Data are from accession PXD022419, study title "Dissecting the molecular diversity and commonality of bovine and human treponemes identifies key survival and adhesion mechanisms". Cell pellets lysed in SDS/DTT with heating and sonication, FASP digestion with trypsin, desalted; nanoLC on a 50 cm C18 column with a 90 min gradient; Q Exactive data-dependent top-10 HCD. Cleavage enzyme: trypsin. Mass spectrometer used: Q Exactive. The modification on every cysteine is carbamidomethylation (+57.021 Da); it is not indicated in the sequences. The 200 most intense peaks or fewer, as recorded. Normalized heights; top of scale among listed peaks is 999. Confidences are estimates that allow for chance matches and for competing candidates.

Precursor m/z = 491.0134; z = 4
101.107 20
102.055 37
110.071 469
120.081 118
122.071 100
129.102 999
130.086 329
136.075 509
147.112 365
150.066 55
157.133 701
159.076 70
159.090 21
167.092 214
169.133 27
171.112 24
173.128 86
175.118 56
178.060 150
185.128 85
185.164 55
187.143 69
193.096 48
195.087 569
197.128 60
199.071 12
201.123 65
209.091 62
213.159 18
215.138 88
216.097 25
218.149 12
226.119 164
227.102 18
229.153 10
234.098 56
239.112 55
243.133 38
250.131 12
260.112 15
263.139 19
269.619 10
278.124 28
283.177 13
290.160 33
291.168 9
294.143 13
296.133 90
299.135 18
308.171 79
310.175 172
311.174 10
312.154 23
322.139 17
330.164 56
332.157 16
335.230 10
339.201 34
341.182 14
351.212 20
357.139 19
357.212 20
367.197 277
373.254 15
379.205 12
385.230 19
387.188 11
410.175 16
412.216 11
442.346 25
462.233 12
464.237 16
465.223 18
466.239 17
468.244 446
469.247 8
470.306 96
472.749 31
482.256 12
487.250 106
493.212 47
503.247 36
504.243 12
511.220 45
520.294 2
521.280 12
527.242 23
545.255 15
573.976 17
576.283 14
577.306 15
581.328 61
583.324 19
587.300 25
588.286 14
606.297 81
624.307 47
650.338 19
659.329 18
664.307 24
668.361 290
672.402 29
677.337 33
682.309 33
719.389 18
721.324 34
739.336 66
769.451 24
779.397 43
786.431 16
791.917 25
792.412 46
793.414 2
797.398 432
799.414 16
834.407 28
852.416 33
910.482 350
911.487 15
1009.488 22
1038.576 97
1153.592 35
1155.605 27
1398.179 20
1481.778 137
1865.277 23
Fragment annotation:
147.112,y1+ +K
310.175,y2+ +Y
367.197,y3+ +G
468.244,y4+ +T
581.328,y5+ +I
291.168,y5++
668.361,y6+ +S
797.398,y7+ +E
910.482,y8+ +L
1038.576,y9+ +K
577.306,y10++ +D
1481.778,y14+
791.917,y15++ +T
185.128,b2+ +AL
379.205,b4+ +GH
462.233,b10++
129.102,y1-H2O+
130.086,y1-NH3+
779.397,y7-H2O+
576.283,b7-H2O+
677.337,b8-H2O+
157.133,a2+
351.212,a4+
159.076,TG internal
167.092,GH-CO internal
171.112,LG internal
173.128,SI-CO internal
187.143,TL-CO internal
195.087,GH internal
197.128,TL-H2O internal
201.123,SI internal
215.138,TL internal
216.097,TGG internal
239.112,HT internal
243.133,LE internal
278.124,GHT-H2O internal
296.133,GHT internal
308.171,LGH internal
312.154,TLD-H2O internal
322.139,TGY internal
330.164,TLD internal
357.212,LDK internal
387.188,GTLD internal
101.107,immonium K
102.055,immonium E
110.071,immonium H
136.075,immonium Y
469.247,y4+ isotope
792.412,y15++ isotope
911.487,y8+ isotope
Potential peptides:
1. ALGHTGGTLDKLESITGYK: 0.99
Molecular formula: C86H141N23O29 | Theoretical neutral mass: 1960.0266 Da | Mass error: -1.0 ppm | Intensity explained: 76% | Backbone bonds with an ion: 13 of 18 | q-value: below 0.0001 | From protein: thymidine phosphorylase (HMPREF9195_00542, A0AA87TFQ6) | Measured neutral mass: 1960.024 Da | Residues whose order the peaks leave open: A1-L2, G3-H4, G6-L9